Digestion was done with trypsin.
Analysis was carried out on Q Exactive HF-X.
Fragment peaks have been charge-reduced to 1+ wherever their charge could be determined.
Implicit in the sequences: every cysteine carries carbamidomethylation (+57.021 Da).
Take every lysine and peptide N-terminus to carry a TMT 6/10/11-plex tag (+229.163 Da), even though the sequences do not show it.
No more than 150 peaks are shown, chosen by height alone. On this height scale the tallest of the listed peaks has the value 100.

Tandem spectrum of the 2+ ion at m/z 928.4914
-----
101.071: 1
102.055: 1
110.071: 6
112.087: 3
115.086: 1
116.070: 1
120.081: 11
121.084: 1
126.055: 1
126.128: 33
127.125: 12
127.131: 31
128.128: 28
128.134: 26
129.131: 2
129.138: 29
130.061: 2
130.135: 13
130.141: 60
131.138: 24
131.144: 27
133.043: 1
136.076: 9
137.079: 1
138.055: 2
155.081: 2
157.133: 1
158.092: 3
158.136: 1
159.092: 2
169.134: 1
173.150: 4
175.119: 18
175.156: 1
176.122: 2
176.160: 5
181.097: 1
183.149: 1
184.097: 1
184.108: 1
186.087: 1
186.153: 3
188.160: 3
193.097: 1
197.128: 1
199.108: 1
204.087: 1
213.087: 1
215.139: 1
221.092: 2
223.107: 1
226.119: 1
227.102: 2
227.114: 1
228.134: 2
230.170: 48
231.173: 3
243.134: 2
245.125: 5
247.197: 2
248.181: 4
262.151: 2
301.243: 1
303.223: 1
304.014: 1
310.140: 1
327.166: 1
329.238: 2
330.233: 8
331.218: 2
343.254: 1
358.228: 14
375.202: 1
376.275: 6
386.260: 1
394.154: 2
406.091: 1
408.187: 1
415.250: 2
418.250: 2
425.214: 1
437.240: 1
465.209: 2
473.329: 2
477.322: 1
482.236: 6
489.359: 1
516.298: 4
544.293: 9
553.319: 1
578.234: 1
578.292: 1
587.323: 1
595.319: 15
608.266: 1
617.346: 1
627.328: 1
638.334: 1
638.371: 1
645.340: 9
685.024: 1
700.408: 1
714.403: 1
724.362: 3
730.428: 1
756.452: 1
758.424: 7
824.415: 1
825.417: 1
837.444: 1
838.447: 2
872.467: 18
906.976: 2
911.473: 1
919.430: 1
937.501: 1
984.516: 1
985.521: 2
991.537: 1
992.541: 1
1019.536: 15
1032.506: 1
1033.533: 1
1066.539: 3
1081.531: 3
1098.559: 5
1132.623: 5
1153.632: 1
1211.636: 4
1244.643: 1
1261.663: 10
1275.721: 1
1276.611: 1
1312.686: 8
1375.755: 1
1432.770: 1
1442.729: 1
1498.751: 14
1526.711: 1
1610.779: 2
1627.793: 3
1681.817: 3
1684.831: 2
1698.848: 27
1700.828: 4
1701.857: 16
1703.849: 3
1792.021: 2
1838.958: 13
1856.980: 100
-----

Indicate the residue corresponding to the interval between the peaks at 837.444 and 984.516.
gap=147.072; residue=phenylalanine (F); residue mass=147.068

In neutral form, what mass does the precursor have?
It is 1854.968 Da, since (m/z − 1.00728) × 2 gives that value.

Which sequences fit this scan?
QGETLNFLEIGYSR (confident, 99%)

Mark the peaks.
imm. Q (101.07); imm. E (102.06); imm. R-NH3 (112.09); imm. F (120.08); imm. F 13C (121.08); reporter ion (126.13); reporter ion (127.13); reporter ion (127.13); reporter ion (128.13); reporter ion (128.13); reporter ion (129.13); reporter ion (129.14); reporter ion (130.14); reporter ion (130.14); reporter ion (131.14); reporter ion (131.14); imm. Y (136.08); imm. Y 13C (137.08); y1-NH3 (158.09); y1 (175.12); y1 13C (176.12); internal-GY-CO (193.10); internal-TL-H2O (197.13); internal-TL (215.14); internal-GY (221.09); internal-LN (228.13); cleaved tag (230.17); cleaved tag 13C (231.17); internal-LE (243.13); y2-NH3 (245.13); y2 (262.15); a1 (330.23); b1 (358.23); internal-LNF (375.20); y3-NH3 (408.19); b2 (415.25); y3 (425.21); y4-NH3 (465.21); y4 (482.24); a3 (516.30); b3 (544.29); y5-NH3 (578.29); y5 (595.32); a4 (617.35); b4-H2O (627.33); b4 (645.34); y6 (724.36); a5 (730.43); b5 (758.42); y7 (837.44); b6 (872.47); y8 (984.52); a7 (991.54); b7 (1019.54); y9-NH3 (1081.53); y9 (1098.56); b8 (1132.62); y10 (1211.64); b9-NH3 (1244.64); b9 (1261.66); y11 (1312.69); y13 (1498.75)

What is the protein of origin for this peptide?
Extracellular matrix protein 1 (ECM1, Q16610), residues 206 to 219.